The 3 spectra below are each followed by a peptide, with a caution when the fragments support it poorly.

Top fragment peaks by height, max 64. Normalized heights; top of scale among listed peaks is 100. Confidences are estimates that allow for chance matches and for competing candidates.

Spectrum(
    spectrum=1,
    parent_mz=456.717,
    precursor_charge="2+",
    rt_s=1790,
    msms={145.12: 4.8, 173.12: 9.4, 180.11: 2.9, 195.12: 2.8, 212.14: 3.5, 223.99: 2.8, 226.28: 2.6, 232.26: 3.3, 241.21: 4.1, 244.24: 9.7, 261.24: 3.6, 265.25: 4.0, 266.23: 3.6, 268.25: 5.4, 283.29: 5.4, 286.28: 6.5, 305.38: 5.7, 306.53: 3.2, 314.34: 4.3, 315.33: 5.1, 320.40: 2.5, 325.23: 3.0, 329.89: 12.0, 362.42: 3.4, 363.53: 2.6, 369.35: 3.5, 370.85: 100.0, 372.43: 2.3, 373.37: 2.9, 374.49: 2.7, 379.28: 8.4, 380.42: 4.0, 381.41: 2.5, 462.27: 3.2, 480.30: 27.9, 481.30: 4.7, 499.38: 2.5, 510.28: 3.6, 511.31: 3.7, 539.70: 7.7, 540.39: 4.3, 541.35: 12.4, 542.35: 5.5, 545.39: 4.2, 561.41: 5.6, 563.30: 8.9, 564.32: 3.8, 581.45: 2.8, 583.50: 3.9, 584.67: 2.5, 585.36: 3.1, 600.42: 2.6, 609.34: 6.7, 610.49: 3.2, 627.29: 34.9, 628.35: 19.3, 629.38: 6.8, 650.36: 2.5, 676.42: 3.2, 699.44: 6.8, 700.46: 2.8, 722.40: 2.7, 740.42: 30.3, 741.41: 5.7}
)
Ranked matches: {"TALM(+15.99)TM(+15.99)GR": 0.50, "TAIM(+15.99)TM(+15.99)GR": 0.50}
The I/L forms fit the peaks equally well.
Measured neutral mass: 911.419 Da
Peaks accounted for for the leading candidate: [(370.85, "y6^2"), (627.29, "y5"), (740.42, "y6"), (480.30, "y4"), (173.12, "b2"), (379.28, "y3"), (609.34, "y5-18"), (286.28, "b3"), (741.41, "y6 isotope"), (268.25, "b3-18"), (145.12, "a2"), (481.30, "y4 isotope"), (232.26, "y2"), (610.49, "y5-18 isotope"), (462.27, "y4-18"), (722.40, "y6-18")]

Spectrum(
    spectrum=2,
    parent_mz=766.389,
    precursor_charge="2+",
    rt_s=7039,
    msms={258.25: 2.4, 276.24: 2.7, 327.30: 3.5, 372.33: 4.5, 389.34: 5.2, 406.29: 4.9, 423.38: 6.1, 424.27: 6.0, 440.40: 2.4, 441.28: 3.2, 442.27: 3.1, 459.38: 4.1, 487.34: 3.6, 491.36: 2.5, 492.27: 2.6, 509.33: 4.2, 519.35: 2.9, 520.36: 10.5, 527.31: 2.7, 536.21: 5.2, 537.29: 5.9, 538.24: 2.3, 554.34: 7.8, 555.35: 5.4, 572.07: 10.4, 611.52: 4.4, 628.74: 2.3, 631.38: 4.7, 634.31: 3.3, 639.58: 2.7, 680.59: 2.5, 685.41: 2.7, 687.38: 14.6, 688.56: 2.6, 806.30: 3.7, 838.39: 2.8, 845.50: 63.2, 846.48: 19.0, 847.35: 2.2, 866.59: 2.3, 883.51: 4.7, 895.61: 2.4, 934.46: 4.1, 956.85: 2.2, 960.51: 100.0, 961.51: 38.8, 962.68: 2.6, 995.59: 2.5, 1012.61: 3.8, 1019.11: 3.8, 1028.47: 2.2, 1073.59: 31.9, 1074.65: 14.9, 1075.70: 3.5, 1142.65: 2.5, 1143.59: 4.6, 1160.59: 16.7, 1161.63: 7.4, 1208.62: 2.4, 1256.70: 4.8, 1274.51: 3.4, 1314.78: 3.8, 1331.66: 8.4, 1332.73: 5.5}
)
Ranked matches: {"SLGNSIDPVEMIEK": 0.99}
Species: Bdellovibrio bacteriovorus | Measured neutral mass: 1530.763 Da
Peaks accounted for: [(960.51, "y8"), (845.50, "y7"), (961.51, "y8 isotope"), (1073.59, "y9"), (846.48, "y7 isotope"), (1160.59, "y10"), (1074.65, "y9 isotope"), (687.38, "b7"), (520.36, "y4"), (572.07, "y10-18^2"), (1331.66, "y12"), (554.34, "b6-18"), (1161.63, "y10 isotope"), (423.38, "y7^2"), (537.29, "y9^2"), (1332.73, "y12 isotope"), (389.34, "y3"), (631.38, "y5-18"), (883.51, "b9"), (459.38, "b5"), (1012.61, "b10"), (441.28, "b5-18"), (276.24, "y2"), (688.56, "b7 isotope"), (1142.65, "y10-18"), (995.59, "b10-17")]

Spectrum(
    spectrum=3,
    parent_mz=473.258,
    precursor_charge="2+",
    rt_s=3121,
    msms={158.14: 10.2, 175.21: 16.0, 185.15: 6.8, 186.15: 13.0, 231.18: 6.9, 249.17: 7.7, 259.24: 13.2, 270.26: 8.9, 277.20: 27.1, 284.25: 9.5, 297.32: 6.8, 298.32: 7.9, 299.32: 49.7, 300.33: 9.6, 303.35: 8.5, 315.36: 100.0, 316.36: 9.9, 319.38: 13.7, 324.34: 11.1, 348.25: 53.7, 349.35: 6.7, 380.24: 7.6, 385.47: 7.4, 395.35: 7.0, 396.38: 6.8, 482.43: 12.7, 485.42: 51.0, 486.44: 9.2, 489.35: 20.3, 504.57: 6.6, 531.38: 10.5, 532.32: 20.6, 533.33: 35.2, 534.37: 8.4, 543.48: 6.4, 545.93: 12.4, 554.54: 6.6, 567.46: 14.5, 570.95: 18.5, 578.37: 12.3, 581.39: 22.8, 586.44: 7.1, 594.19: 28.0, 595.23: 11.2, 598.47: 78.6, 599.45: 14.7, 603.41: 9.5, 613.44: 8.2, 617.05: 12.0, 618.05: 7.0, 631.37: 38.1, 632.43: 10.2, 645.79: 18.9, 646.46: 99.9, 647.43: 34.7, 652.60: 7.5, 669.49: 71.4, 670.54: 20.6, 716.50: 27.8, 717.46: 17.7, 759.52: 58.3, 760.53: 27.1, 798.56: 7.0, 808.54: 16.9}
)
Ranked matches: {"M(+15.99)EALAVPAK": 0.99}
Species: Bdellovibrio bacteriovorus | Measured neutral mass: 944.501 Da
Peaks accounted for: [(315.36, "y3"), (598.47, "y6"), (669.49, "y7"), (348.25, "b3"), (485.42, "y5"), (631.37, "b6"), (277.20, "b2"), (670.54, "y7 isotope"), (532.32, "b5"), (599.45, "y6 isotope"), (259.24, "b2-18"), (632.43, "b6 isotope"), (603.41, "a6"), (486.44, "y5 isotope"), (613.44, "b6-18"), (298.32, "y3-17"), (249.17, "a2"), (652.60, "y7-17"), (798.56, "y8"), (297.32, "y3-18")]

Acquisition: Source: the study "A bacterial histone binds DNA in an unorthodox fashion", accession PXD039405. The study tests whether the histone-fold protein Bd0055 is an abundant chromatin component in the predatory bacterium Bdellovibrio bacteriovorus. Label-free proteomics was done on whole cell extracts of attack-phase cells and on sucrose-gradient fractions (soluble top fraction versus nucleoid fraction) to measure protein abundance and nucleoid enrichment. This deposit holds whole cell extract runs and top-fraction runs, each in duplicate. Recorded for this sample: organism: Bdellovibrio bacteriovorus; material: cells; extract: sucrose gradient top fraction (soluble cytosolic proteins); method: LTQ Orbitrap Velos, CID, 120 min stepped gradient. Protease used: trypsin. The experiment used CID for fragmentation. Expect fragment mass errors of up to 0.5 m/z.